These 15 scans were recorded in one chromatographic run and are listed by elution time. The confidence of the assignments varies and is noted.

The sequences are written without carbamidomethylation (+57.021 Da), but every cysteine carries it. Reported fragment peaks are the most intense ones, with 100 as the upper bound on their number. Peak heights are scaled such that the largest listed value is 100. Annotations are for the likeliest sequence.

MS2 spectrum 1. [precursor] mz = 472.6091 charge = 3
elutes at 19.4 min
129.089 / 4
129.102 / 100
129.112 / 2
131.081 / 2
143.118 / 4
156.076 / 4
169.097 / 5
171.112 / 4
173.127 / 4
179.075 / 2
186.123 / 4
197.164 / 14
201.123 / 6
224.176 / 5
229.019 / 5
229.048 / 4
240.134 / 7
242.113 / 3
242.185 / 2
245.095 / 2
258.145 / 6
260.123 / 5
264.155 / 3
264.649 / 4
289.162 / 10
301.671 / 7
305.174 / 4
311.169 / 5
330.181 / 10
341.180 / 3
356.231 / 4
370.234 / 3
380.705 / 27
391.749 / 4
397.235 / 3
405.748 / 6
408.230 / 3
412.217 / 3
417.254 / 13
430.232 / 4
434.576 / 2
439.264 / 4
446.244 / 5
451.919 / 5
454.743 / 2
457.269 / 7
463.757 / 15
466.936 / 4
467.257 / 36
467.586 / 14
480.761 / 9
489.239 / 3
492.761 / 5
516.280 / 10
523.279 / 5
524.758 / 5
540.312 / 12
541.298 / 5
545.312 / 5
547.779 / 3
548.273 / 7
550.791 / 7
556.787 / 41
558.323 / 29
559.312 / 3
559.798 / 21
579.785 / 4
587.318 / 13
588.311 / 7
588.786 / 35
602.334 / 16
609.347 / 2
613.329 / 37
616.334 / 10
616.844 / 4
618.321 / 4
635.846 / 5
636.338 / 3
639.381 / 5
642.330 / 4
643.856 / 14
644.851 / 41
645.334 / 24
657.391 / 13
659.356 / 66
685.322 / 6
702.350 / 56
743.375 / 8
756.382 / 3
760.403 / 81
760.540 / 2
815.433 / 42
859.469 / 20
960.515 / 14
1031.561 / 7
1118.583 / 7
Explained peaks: none
Matches: unknown
Observed mass: 1414.805 Da

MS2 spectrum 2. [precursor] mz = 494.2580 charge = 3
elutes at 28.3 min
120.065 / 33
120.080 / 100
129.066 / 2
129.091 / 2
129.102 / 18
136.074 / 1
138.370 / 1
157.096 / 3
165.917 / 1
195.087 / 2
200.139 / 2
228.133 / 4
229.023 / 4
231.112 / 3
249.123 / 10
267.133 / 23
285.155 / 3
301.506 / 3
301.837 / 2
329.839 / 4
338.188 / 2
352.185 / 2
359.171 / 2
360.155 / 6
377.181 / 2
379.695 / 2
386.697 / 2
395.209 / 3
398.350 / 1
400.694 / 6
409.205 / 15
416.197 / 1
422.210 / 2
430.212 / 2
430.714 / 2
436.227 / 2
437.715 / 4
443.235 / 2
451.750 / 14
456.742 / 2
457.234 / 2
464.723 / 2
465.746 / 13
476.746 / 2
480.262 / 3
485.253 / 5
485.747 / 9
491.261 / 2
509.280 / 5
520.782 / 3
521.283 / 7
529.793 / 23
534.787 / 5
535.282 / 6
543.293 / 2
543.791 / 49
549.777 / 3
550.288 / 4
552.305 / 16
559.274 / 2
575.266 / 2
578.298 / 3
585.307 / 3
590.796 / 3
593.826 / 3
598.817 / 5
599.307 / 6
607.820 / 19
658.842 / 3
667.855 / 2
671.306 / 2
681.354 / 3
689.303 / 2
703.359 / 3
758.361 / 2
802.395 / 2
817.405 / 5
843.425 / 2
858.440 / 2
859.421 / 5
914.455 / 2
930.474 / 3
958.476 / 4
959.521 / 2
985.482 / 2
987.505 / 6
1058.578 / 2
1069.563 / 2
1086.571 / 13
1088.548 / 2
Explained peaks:
267.13,y2
200.14,b2
1086.57,b10
543.79,b10++
607.82,b11++
249.12,y2-H2O
377.18,y3-H2O
599.31,b6-NH3
534.79,b10-H2O++
535.28,b10-NH3++
598.82,b11-H2O++
1058.58,a10
120.08,F immonium
Matches:
#1 KADTISKNDLQTF [80%]
Observed mass: 1479.752 Da

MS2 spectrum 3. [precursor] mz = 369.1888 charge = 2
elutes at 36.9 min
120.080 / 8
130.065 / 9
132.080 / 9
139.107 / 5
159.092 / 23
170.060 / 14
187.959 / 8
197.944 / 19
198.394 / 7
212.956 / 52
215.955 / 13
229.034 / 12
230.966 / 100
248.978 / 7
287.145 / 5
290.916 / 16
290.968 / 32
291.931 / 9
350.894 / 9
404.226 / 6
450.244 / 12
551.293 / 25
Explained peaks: none
Matches: unassigned
Observed mass: 736.363 Da

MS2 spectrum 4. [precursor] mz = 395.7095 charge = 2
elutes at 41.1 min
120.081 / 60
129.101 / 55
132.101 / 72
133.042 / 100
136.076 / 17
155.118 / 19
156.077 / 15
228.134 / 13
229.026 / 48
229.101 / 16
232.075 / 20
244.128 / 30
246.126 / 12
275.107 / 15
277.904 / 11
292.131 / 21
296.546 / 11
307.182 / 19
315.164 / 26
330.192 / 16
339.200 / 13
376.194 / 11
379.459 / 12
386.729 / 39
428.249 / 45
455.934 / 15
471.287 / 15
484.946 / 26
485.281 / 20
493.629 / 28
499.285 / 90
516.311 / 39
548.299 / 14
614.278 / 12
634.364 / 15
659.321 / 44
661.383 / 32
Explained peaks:
132.10,y1
292.13,y2
244.13,b2
428.25,b4
499.29,b5
659.32,b6
339.20,b3-H2O
471.29,a5
133.04,C(cam) immonium
Matches:
#1 KDLAACI [60%]
#2 DKLAACL [20%]
Observed mass: 789.404 Da

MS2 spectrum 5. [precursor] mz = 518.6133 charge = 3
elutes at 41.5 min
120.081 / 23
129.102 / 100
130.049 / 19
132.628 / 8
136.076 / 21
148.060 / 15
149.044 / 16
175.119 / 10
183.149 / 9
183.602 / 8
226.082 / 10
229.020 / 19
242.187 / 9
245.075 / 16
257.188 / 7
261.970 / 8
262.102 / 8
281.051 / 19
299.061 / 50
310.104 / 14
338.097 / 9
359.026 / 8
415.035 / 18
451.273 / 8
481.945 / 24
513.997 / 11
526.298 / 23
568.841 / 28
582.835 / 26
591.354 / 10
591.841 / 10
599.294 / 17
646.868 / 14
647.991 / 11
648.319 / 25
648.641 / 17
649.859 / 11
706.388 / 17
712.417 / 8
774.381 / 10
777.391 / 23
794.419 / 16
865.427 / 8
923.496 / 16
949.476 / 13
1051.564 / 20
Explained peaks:
148.06,y1
262.10,y2
242.19,b2
526.30,b10++
582.84,b11++
646.87,b12++
130.05,y1-H2O
245.08,y2-NH3
648.32,y12-NH3++
Matches:
#1 KIVEVGPRDGLQNE [90%]
Observed mass: 1552.818 Da

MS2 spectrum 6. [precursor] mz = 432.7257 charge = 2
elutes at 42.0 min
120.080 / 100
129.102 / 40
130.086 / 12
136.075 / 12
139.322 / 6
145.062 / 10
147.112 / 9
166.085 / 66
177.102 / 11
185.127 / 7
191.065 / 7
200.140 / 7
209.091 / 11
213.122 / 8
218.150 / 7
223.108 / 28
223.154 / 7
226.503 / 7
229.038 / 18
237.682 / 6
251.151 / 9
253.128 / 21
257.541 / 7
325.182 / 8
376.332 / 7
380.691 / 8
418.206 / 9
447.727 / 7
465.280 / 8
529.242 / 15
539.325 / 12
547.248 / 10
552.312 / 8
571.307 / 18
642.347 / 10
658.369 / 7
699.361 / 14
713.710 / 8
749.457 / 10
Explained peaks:
166.09,y1
223.11,y2
200.14,b2
571.31,b5
642.35,b6
699.36,b7
213.12,b4-NH3++
185.13,internal AL
120.08,F immonium
Matches:
#1 KALEEAGF [80%]
Observed mass: 863.437 Da

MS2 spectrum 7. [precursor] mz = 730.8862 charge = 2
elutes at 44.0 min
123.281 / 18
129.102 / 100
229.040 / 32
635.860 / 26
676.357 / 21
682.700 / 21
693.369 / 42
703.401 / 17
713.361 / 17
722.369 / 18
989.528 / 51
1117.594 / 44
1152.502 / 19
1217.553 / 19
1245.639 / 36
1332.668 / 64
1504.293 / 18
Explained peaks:
989.53,y9
1117.59,y10
1245.64,y11
1332.67,y12
635.86,b11++
693.37,b12++
722.37,precursor-NH3++
Matches:
#1 KSQQSEVTRILDG [99%]
Source protein: SH3 domain-binding glutamic acid-rich-like protein 3 (SH3BGRL3, Q9H299) | Observed mass: 1459.758 Da

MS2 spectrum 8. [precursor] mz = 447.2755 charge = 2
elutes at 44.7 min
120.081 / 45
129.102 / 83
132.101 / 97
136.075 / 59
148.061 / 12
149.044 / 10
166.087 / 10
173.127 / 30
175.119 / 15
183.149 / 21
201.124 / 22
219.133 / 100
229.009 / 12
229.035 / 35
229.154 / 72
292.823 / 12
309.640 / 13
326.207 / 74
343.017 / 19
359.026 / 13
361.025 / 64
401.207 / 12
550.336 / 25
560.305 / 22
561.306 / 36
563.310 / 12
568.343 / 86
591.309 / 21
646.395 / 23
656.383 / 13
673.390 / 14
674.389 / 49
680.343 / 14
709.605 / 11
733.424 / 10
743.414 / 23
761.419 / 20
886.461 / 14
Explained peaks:
132.10,y1
229.15,y2
326.21,y3
568.34,b6
550.34,b6-H2O
Matches:
#1 KAVTPAPPI [80%]
Observed mass: 892.536 Da

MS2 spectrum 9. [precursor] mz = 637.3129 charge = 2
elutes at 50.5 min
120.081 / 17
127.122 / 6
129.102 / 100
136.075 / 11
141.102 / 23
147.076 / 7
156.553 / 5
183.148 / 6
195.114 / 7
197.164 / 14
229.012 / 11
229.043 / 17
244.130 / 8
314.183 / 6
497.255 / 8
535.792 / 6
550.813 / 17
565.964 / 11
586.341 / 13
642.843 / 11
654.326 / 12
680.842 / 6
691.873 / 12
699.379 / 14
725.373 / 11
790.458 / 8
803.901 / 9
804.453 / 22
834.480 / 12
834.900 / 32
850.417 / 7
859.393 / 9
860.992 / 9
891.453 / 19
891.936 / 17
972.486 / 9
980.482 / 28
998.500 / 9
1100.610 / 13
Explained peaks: none
Matches: none found
Observed mass: 1272.611 Da

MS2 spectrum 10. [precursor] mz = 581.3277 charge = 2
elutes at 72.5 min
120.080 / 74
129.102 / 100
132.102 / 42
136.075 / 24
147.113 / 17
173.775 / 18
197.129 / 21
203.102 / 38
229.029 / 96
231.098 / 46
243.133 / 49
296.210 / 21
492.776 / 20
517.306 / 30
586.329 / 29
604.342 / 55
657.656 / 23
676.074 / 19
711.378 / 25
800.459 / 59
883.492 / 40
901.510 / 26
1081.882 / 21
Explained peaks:
132.10,y1
517.31,b5
604.34,b6
800.46,b8
901.51,b9
243.13,y2-H2O
586.33,b6-H2O
883.49,b9-H2O
197.13,internal PV
203.10,internal TE-CO
231.10,internal TE
120.08,F immonium
Matches:
#1 KAVAFSPVTEL [99%]
Source protein: ATP-dependent 6-phosphofructokinase, liver type (PFKL, P17858) | Observed mass: 1160.641 Da

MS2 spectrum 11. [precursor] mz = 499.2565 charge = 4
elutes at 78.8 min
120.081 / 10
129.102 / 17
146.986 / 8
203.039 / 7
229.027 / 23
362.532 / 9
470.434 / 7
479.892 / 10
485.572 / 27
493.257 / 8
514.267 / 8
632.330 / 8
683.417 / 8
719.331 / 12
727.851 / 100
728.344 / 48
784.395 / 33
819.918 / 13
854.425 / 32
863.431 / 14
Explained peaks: none
Matches: unknown
Observed mass: 1992.997 Da

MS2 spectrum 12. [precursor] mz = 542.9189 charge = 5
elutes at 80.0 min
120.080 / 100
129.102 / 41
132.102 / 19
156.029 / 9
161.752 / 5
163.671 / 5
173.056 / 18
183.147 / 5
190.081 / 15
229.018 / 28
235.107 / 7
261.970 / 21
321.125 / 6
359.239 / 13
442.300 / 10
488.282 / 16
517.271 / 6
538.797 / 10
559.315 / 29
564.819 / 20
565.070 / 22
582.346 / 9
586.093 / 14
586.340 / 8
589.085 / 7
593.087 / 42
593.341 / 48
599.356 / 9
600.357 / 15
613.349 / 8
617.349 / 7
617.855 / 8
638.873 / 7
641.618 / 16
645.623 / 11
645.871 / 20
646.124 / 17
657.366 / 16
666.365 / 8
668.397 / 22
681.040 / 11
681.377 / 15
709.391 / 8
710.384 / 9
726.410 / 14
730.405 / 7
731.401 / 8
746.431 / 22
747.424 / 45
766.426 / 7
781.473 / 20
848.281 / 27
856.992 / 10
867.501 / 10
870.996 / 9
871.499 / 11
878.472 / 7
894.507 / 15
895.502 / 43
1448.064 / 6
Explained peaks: none
Matches: unidentified
Observed mass: 2709.558 Da

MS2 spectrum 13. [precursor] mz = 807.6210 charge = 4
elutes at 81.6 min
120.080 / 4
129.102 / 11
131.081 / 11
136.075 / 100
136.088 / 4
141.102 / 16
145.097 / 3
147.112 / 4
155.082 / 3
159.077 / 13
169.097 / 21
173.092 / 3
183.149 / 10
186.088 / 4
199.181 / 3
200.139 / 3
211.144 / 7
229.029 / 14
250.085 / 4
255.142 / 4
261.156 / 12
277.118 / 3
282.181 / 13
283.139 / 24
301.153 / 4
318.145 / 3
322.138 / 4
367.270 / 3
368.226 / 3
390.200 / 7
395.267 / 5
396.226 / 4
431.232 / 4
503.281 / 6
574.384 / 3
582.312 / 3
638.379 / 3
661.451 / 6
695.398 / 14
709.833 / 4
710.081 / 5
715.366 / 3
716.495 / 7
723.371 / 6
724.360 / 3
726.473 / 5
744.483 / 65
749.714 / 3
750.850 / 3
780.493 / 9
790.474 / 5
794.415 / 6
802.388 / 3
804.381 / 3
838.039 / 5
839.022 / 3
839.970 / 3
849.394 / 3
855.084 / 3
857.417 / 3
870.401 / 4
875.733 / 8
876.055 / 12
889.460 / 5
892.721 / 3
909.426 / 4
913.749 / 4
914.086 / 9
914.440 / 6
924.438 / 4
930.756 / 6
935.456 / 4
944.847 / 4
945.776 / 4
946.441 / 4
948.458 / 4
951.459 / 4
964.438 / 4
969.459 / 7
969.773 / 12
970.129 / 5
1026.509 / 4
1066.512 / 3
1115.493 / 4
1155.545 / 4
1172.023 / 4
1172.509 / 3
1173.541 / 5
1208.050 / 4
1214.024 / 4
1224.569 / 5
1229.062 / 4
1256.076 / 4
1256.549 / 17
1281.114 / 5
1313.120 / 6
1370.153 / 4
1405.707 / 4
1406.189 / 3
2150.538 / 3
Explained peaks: none
Matches: no reliable match
Observed mass: 3226.455 Da

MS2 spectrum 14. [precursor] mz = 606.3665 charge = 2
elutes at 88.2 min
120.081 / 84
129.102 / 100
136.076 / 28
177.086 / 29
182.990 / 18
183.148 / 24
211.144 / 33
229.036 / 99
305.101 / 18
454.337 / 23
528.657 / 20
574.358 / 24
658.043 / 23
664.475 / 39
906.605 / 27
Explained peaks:
177.09,y2
454.34,b4
664.48,b6
906.61,b8
Matches:
#1 KIVIPLIEEAS [90%]
Source protein: Dual specificity calcium/calmodulin-dependent 3',5'-cyclic nucleotide phosphodiesterase 1A (PDE1A, P54750) | Observed mass: 1210.718 Da

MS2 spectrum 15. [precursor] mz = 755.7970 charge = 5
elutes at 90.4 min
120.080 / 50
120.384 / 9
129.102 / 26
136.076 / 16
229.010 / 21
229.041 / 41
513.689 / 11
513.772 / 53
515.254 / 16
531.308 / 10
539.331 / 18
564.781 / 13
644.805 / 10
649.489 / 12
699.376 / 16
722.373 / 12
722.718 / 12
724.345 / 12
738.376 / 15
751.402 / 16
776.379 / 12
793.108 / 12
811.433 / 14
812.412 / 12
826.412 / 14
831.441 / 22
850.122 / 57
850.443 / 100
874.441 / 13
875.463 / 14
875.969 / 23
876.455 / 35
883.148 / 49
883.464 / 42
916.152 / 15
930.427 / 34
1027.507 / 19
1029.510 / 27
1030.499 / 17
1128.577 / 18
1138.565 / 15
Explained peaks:
513.77,y9++
850.12,y24+++
883.15,y25+++
916.15,y26+++
930.43,b8
1029.51,b9
515.25,b9++
1128.58,b10
564.78,b10++
699.38,b20+++
831.44,y15-H2O++
Matches:
#1 KMQVNAEEVVVGDLVEIKGGDRVPADLRIISAHGC [60%]
Observed mass: 3773.949 Da

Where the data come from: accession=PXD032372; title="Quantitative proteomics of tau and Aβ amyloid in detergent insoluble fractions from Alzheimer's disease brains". In terms of species, the sample is from Homo sapiens. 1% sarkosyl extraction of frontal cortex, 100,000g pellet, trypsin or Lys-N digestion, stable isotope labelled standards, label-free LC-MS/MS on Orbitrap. Recorded for this sample: material: frontal cortex; clinical group: Alzheimer's disease. The peptides result from digestion with Lys-N. How were the spectra acquired? On Orbitrap Eclipse, using HCD.